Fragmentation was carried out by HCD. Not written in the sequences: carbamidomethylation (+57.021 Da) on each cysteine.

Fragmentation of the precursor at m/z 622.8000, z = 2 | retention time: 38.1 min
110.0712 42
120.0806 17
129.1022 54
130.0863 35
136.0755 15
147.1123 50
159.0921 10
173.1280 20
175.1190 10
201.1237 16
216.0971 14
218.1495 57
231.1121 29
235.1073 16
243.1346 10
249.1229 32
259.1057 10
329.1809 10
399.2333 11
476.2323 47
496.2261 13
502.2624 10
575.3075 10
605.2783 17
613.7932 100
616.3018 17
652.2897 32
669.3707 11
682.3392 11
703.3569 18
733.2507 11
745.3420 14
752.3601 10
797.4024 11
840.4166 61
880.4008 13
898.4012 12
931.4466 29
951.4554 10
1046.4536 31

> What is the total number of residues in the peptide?
Residue count: 10.

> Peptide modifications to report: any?
No, none.

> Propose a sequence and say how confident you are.
EFQHQVEEAK 99%

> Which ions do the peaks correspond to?
y1 at 147.1123; y2 at 218.1495; y4 at 476.2323; y6 at 703.3569; y7 at 840.4166; b7 at 898.4012; y1-H2O at 129.1022; y1-NH3 at 130.0863; y2-NH3 at 201.1237; y3-H2O at 329.1809; y8-NH3 at 951.4554; b2-H2O at 259.1057; a2 at 249.1229; parent-H2O++ at 613.7932; imm(H) at 110.0712; imm(F) at 120.0806

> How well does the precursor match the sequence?
Error in ppm: +1.7 (calculated m/z 622.7989).

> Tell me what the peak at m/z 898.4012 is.
The identity of the m/z 898.4012 peak is b7: the first 7 residues (EFQHQVE), charge 1+.

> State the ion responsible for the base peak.
m/z: 613.7932 | Ion: parent-H2O++ | Description: the whole peptide after loss of water